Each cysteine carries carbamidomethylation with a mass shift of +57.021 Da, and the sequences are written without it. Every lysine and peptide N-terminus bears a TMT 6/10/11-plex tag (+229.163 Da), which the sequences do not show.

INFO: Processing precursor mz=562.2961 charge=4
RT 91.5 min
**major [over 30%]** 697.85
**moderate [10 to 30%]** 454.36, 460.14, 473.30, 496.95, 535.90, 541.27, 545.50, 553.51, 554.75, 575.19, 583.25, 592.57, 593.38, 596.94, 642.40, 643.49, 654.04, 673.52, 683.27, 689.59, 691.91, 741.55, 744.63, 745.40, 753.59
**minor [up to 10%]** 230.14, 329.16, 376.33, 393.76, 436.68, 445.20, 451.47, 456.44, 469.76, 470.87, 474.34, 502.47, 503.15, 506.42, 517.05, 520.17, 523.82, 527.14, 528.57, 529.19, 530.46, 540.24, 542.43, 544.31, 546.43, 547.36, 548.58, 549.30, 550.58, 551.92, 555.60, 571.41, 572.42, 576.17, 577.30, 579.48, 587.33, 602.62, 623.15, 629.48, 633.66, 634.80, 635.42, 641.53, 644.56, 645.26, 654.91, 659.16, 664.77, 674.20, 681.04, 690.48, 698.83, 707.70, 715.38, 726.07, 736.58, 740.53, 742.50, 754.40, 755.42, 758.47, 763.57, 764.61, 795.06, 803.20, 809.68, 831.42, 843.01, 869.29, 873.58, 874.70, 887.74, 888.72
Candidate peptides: {"LDLAVQAYSHQNNPHGPR": 0.80, "something else": 0.20}
Peaks accounted for: 329.16 -> y3, 460.14 -> y12^3 or y8^2, 535.90 -> y14^3, 571.41 -> b3, 572.42 -> y10^2, 642.40 -> b4, 643.49 -> b4 M+1, 654.04 -> y11^2, 689.59 -> y12^2, 741.55 -> b5, 742.50 -> b5 M+1, 753.59 -> y13^2

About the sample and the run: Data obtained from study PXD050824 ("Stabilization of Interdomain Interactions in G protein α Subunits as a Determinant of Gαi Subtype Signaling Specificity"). The sample was obtained from Homo sapiens. Protease for the digest: trypsin. Recorded with CID fragmentation (instrument: Orbitrap Fusion). The fragment scans are low resolution (about ±0.5 m/z).